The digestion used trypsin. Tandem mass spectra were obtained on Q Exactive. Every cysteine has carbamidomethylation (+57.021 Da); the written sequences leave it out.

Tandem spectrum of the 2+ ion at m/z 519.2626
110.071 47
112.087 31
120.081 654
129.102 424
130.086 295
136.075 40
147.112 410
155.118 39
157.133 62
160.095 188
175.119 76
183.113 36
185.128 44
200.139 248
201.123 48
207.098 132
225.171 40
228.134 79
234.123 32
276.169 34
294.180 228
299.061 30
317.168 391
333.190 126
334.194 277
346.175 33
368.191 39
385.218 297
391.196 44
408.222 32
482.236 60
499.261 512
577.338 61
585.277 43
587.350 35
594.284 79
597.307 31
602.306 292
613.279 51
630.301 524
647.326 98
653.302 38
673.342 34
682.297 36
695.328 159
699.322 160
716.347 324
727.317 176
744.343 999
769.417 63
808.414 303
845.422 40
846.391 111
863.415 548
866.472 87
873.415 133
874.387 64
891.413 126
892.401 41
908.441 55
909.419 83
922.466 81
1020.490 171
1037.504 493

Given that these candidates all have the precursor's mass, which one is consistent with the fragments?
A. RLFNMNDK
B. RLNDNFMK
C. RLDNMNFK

Choice C (RLDNMNFK). Tally of matched b and y ions: 2 for A, 3 for B and 9 for C.

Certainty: confident
Fragment annotation:
147.112,y1
294.180,y2
408.222,y3
653.302,y5
385.218,b3
499.261,b4
630.301,b5
744.343,b6
891.413,b7
129.102,y1-H2O
130.086,y1-NH3
276.169,y2-H2O
391.196,y3-NH3
368.191,b3-NH3
482.236,b4-NH3
613.279,b5-NH3
727.317,b6-NH3
874.387,b7-NH3
602.306,a5
716.347,a6
863.415,a7
112.087,immonium R-NH3
120.081,immonium F